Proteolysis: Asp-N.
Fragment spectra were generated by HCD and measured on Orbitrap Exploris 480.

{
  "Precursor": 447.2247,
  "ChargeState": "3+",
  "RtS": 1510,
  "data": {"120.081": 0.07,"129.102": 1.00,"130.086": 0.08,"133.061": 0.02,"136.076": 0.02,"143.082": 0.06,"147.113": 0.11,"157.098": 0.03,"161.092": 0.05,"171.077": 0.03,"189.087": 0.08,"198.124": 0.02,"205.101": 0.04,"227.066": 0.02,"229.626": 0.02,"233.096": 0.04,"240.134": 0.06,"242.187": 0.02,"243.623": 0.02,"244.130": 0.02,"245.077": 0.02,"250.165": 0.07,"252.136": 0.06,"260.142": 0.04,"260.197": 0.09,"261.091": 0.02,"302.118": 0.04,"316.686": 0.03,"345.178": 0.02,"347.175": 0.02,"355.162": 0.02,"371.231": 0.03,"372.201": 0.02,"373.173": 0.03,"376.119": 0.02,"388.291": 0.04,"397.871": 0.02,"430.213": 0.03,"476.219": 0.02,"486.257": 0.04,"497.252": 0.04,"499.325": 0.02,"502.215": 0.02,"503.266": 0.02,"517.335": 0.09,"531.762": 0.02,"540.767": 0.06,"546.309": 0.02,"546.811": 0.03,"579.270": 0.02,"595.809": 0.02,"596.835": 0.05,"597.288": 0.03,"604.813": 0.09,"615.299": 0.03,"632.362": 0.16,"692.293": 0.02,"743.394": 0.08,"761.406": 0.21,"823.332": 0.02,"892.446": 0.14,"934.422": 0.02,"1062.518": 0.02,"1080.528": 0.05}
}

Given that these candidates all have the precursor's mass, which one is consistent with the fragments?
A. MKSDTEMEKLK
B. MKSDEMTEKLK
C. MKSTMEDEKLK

C, MKSTMEDEKLK.

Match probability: 0.99
Interpreted peaks:
129.10,y1-H2O+
130.09,y1-NH3+
147.11,y1+
161.09,internal ST-CO
171.08,internal ST-H2O
189.09,internal ST
205.10,internal TM-CO
227.07,internal ED-H2O
233.10,internal TM
242.19,y2-H2O+
245.08,internal ED
250.17,y4-H2O++
260.14,b2+
260.20,y2+
261.09,internal ME
316.69,y5++
347.18,b3+
355.16,internal DEK-H2O
371.23,internal EKL
372.20,y6-H2O++
373.17,internal DEK
376.12,internal MED
388.29,y3+
430.21,b4-H2O+
486.26,internal DEKL
497.25,y8++
499.33,y4-H2O+
502.22,internal EDEK
517.34,y4+
531.76,y9-H2O++
540.77,y9++
579.27,b5+
595.81,y10-H2O++
597.29,b10++
604.81,y10++
632.36,y5+
743.39,y6-H2O+
761.41,y6+
823.33,b7+
892.45,y7+
1062.52,y9-H2O+
1080.53,y9+